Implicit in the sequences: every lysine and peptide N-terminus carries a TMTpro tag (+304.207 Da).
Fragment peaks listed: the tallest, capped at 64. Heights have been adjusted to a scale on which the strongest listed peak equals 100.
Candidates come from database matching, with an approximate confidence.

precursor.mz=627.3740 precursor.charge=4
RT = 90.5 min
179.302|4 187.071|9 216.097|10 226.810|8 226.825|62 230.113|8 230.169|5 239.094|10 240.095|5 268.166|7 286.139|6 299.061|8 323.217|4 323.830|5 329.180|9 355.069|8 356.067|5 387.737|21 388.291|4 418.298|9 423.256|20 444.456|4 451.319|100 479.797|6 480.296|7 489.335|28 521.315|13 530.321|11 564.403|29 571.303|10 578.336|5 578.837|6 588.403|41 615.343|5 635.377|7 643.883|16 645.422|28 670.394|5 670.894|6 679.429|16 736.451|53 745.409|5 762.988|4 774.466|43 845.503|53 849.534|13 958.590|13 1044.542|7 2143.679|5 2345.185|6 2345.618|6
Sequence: LAVGEALTNIAATQIGDIK
Reliability: very high, 99%
PTMs: only the fixed ones
Monoisotopic mass: 2505.4663 Da
Precursor mass error: +0.2 ppm
Explained intensity: 61%
Backbone bonds with an ion: 12 of 18
Observed mass: 2505.467 Da
Peak labels:
187.071 → internal GE
216.097 → internal TN
230.113 → internal TQ
286.139 → internal VGE
329.180 → internal LTN
418.298 → b1
451.319 → y1
480.296 → y6-H2O²⁺
489.335 → b2
564.403 → y2
588.403 → b3
645.422 → b4
679.429 → y3
736.451 → y4
774.466 → b5
845.503 → b6
849.534 → y5
958.590 → b7

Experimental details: The proteins had been digested by trypsin. Measurements were performed with Orbitrap Fusion Lumos as the instrument.